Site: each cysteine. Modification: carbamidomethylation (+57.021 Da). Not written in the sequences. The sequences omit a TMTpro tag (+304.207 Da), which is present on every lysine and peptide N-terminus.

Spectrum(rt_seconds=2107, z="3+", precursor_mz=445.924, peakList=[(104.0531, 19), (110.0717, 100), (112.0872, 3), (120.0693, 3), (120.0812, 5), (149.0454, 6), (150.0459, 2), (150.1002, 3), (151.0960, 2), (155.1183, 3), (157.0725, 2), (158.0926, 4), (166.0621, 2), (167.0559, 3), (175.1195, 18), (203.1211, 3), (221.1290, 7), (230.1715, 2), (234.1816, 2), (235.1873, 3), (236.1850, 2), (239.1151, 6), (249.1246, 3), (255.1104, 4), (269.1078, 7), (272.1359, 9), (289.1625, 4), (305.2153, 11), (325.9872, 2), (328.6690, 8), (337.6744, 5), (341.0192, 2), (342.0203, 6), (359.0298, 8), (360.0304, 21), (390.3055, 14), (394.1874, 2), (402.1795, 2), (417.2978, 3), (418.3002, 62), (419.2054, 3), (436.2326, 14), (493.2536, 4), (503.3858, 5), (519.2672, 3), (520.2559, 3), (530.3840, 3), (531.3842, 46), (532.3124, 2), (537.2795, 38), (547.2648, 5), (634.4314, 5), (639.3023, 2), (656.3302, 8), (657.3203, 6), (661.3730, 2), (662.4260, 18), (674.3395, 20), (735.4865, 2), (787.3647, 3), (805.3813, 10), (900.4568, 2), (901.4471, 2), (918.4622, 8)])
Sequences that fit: {"LLMHTFNR": "99%"}
Explained intensity: 81%
Bonds covered: 7 of 7
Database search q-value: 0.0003
Protein's organism: Mus musculus
Observed mass: 1334.750 Da
Order taken from the database: none
Labelled peaks: 104.0531 -> imm(M), 110.0717 -> imm(H), 112.0872 -> imm(R-NH3), 120.0812 -> imm(F), 158.0926 -> y1-NH3, 175.1195 -> y1, 221.1290 -> int(TF-CO), 239.1151 -> int(HT), 249.1246 -> int(TF), 269.1078 -> int(MH), 272.1359 -> y2-NH3, 289.1625 -> y2, 305.2153 -> cleaved tag, 328.6690 -> y5-H2O^2, 337.6744 -> y5^2, 390.3055 -> a1, 394.1874 -> y6-H2O^2, 418.3002 -> b1, 419.2054 -> y3-NH3, 436.2326 -> y3, 503.3858 -> a2, 519.2672 -> y4-H2O, 520.2559 -> y4-NH3, 531.3842 -> b2, 537.2795 -> y4, 634.4314 -> a3, 656.3302 -> y5-H2O, 662.4260 -> b3, 674.3395 -> y5, 787.3647 -> y6-H2O, 805.3813 -> y6, 900.4568 -> y7-H2O, 901.4471 -> y7-NH3, 918.4622 -> y7

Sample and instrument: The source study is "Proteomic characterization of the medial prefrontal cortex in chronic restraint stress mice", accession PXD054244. Taxon: Mus musculus. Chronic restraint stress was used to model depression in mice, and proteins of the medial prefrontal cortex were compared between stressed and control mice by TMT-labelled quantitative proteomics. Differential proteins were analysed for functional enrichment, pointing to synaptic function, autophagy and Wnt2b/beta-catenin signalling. Sample details: material: medial prefrontal cortex. The digestion used trypsin. The mass spectrometer was Orbitrap Fusion Lumos.